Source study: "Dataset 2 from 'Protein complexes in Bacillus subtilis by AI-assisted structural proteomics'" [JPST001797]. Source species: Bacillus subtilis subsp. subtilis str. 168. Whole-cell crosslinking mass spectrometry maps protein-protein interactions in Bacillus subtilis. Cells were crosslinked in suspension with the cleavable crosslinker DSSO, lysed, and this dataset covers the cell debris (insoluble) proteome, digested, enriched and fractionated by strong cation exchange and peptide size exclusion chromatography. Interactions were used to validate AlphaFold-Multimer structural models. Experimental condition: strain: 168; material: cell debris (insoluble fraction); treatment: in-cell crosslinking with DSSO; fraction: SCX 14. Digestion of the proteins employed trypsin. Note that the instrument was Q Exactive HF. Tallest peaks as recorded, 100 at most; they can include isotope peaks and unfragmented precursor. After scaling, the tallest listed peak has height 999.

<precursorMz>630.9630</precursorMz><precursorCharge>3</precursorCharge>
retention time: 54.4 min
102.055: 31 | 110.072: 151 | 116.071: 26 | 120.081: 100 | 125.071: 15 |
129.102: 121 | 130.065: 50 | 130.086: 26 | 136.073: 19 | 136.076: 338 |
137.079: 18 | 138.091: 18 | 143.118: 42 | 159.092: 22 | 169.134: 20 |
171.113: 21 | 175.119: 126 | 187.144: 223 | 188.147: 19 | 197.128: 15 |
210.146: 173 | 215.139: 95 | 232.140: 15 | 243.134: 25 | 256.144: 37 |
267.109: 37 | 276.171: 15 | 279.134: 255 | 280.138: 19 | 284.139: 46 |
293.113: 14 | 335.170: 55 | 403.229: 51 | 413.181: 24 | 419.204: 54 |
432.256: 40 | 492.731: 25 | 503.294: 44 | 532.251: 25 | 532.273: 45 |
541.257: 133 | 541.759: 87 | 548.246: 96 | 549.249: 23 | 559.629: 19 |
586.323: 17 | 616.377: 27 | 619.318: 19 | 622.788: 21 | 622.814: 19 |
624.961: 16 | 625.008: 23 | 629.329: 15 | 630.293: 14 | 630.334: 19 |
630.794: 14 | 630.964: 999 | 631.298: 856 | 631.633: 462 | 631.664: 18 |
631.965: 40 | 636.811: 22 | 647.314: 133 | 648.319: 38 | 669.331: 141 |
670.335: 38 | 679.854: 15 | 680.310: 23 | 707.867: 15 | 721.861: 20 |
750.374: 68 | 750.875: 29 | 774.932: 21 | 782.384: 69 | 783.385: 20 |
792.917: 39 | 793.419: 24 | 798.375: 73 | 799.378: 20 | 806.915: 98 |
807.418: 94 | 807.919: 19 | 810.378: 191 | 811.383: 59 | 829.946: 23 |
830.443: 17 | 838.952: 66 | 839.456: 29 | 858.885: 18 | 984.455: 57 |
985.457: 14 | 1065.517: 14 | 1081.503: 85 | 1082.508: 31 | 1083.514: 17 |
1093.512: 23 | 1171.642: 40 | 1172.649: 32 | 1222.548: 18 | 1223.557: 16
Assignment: RFDEVYPWEHELDR 99%
Formula: C86H119N23O26
Calculated mass: 1889.8697 Da
Backbone bonds with an ion: 10 of 13
Assignments:
630.964 → precursor+++
631.298 → precursor+++ isotope
631.633 → precursor+++ 2nd isotope
136.076 → imm Y
810.378 → b6
110.072 → imm H
669.331 → y5
541.257 → y8++
647.314 → b5
175.119 → y1
120.081 → imm F
548.246 → b4
215.139 → int EL-CO
541.759 → y8++ isotope
1081.503 → y8
798.375 → y6
782.384 → a6
811.383 → b6 isotope
984.455 → y7
335.170 → y5++
419.204 → b3
403.229 → y3
284.139 → int PW
532.273 → y4
631.965 → precursor+++ 3rd isotope
670.335 → y5 isotope
648.319 → b5 isotope
267.109 → int EH
256.144 → int PW-CO
102.055 → imm E
1082.508 → y8 isotope
532.251 → y8-H2O++
243.134 → int EL
492.731 → y7++
413.181 → int PWE
680.310 → b10++
1093.512 → b8
549.249 → b4 isotope
159.092 → imm W
622.788 → y9++
799.378 → y6 isotope
783.385 → a6 isotope
619.318 → a5
137.079 → imm Y isotope
1222.548 → b9
858.885 → b13++
1083.514 → y8 2nd isotope
1223.557 → b9 isotope
624.961 → precursor-H2O+++
985.457 → y7 isotope
1065.517 → a8